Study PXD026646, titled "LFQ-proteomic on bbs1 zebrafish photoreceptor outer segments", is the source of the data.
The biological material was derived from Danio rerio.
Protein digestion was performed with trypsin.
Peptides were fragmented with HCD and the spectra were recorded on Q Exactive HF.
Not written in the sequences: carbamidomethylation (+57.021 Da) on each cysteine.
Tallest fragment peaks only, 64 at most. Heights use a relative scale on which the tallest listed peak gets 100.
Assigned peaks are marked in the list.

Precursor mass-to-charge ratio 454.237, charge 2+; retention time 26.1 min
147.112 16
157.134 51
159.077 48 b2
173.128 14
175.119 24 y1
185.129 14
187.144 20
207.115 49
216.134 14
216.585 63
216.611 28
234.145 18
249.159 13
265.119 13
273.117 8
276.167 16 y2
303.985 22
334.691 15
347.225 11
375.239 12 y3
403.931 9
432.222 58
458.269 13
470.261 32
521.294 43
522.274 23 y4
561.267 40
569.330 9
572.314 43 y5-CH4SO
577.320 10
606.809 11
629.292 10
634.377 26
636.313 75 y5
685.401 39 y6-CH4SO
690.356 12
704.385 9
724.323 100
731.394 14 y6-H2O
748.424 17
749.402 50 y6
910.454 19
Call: SALNM[+15.9949]VTR
How sure: 0.99
Not ruled out: none found
Formula: C36H66N12O13S
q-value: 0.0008
Precursor neutral mass: 906.459 Da
Order not shown by the fragments: S1-A2